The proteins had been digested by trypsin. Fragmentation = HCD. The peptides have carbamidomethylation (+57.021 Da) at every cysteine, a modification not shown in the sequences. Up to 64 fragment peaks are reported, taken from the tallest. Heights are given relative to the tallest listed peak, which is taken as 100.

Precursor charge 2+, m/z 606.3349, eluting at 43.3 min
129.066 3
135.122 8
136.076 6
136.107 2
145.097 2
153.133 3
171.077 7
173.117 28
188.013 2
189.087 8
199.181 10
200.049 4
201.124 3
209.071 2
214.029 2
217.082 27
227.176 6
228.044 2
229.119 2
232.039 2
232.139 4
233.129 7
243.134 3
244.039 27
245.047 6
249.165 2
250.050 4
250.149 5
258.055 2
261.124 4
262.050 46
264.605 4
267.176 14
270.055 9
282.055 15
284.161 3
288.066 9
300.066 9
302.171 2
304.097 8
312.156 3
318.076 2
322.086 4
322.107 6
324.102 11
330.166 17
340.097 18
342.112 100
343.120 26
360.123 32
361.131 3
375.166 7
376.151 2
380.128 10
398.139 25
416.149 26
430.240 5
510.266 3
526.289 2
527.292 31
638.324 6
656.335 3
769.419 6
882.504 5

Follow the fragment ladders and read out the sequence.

The precursor's neutral mass is 1210.655 Da, given m/z 606.3349 and charge 2+.

y-ion series, C-terminus onward, starting at 19.018 (water plus a proton):
y1 153.133: +134.115 = K(+6.02)
y2 267.176: +114.043 = N
y3 430.240: +163.064 = Y
y4 527.292: +97.052 = P
y5 656.335: +129.043 = E
y6 769.419: +113.084 = L/I
y7 882.504: +113.085 = L/I
How far from the last y ion to MH+? 329.16 = a gap, not read here

Series: b; read from: N-terminus; start: a proton (1.007):
b2 217.082: +216.075 = a gap that could be D + T, or E + S
b3 330.166: +113.084 = L/I

Partial sequence: [gap 216.075]LLLEPYNK(+6). L is written for L/I.

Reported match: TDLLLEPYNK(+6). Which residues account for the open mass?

216.075: TD, 216.075 by calculation
The whole peptide comes to 1210.654 Da, against 1210.655 measured.

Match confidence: 99%
Annotation: y1-H2O (135.12) | immonium Y (136.08) | y1-NH3 (136.11) | y1 (153.13) | a2 (189.09) | b2 (217.08) | y2-H2O (249.17) | y2-NH3 (250.15) | y2 (267.18) | a3 (302.17) | b3-H2O (312.16) | b3 (330.17) | internal PYN (375.17) | y3 (430.24) | y4-NH3 (510.27) | y4 (527.29) | y5-H2O (638.32) | y5 (656.34) | y6 (769.42) | y7 (882.50)